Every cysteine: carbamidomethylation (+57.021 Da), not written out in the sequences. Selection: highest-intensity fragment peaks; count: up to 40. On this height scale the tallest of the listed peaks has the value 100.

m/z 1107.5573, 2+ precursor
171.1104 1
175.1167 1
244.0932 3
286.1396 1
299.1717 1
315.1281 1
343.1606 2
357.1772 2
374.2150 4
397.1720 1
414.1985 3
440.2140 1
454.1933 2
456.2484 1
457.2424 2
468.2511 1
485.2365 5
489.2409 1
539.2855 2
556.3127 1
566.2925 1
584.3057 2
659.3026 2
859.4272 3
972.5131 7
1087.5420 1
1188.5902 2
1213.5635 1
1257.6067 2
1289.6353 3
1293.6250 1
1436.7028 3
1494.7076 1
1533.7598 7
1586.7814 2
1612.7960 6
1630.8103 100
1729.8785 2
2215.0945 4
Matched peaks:
y1: 175.12
y3: 374.22
y4: 489.24
y8: 859.43
y9: 972.51
y10: 1087.54
y11: 1188.59
y12: 1289.64
y13: 1436.70
y14: 1533.76
y15: 1630.81
y16: 1729.88
b2: 171.11
b3: 299.17
b4: 414.20
b5: 485.24
b6: 584.31
y15-H2O: 1612.80
b4-NH3: 397.17
b6-H2O: 566.29
a5: 457.24
a6: 556.31
int QD: 244.09
int DAV: 286.14
int QDA: 315.13
int LQD: 357.18
int PPFTTD: 659.30
Call: GLQDAVPPFTTDLGALEDQAR
Confidence: 99%
Modified residues: none; Chemical formula: C96H152N26O34; Theoretical neutral mass: 2213.0964 Da; Intensity explained: 90%; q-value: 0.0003; Species: Streptomyces rimosus

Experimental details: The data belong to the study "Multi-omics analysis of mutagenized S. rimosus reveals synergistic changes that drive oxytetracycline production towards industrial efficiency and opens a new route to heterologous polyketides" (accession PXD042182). Species sampled: Streptomyces rimosus subsp. rimosus. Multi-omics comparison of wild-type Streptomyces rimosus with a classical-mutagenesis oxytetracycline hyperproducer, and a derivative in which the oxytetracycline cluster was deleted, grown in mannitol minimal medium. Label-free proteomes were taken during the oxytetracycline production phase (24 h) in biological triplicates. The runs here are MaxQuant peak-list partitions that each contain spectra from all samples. Sample details: material: cells. The peptides result from digestion with trypsin. The mass spectrometer was Q Exactive HF. The software merged each recognised isotope cluster into one peak at charge 1.